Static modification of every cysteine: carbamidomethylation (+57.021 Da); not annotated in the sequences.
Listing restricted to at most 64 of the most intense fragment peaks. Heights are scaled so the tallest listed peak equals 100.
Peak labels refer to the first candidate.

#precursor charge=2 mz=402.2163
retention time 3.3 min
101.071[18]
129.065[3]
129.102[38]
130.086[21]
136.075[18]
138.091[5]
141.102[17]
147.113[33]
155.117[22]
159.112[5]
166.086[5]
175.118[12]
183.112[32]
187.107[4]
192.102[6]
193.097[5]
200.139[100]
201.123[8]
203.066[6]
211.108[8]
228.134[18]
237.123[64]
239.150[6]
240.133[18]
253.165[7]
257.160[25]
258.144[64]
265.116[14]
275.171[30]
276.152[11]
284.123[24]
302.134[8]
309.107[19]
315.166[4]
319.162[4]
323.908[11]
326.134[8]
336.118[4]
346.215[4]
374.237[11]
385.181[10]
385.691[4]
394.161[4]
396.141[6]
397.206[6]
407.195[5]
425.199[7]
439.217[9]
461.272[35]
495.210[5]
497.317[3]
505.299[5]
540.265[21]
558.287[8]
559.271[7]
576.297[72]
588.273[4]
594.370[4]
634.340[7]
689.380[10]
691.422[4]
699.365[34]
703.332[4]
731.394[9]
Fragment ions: 101.071 imm Q, 129.102 y1-H2O, 130.086 y1-NH3, 147.113 y1, 159.112 internal-SV-CO, 187.107 internal-SV, 200.139 a2, 203.066 internal-DS, 211.108 b2-NH3, 228.134 b2, 257.160 y2-H2O, 258.144 y2-NH3, 275.171 y2, 284.123 internal-DSV-H2O, 302.134 internal-DSV, 315.166 a3, 326.134 b3-NH3, 374.237 y3, 461.272 y4, 558.287 y5-H2O, 559.271 y5-NH3, 576.297 y5, 689.380 y6
Peptide call: NLDSVQK (almost certain)
Chemical formula: C33H58N10O13
Monoisotopic mass: 802.4185 Da
Precursor error: -0.5 ppm
Explained intensity: 56%
Bond coverage: 6 of 6
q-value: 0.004
Residues the ladder does not order: none

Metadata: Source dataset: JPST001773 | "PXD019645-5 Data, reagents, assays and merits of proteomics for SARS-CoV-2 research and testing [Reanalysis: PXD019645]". The proteins were cleaved with trypsin. Instrument for these spectra: Orbitrap Fusion Lumos.